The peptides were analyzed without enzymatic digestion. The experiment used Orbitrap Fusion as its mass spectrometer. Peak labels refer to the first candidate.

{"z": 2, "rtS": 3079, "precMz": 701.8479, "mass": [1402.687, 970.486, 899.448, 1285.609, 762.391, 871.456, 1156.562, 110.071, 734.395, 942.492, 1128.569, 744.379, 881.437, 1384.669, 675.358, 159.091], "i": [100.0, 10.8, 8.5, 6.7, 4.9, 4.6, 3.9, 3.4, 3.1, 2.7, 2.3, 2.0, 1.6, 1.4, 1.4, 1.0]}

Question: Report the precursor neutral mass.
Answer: It is 1401.681 Da, since (m/z − 1.00728) × 2 gives that value.

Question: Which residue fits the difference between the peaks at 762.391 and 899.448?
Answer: It works out to 137.057, which fits histidine (H) (residue mass 137.059).

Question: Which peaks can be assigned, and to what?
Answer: 675.36 b(6) | 762.39 b(7) +S | 899.45 b(8) +H | 970.49 b(9) +A | 1156.56 b(10) +W | 1285.61 b(11) +E | 744.38 b(7)-H2O | 881.44 b(8)-H2O | 734.40 a(7) | 871.46 a(8) | 942.49 a(9) | 1128.57 a(10) | 1402.69 prec | 110.07 Imm-H | 159.09 Imm-W

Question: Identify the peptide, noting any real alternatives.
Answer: RVFSQGSHAWEV (confidence 99%)

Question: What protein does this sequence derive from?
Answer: E3 ubiquitin-protein ligase TRIM35 (TRIM35, Q9UPQ4), residues 349 to 360.

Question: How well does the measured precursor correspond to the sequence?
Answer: We calculate m/z 701.8468, so the error is +1.6 ppm.

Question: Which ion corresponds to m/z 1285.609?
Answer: It is b(11) at m/z 1285.609: the first 11 residues (RVFSQGSHAWE), charge 1+.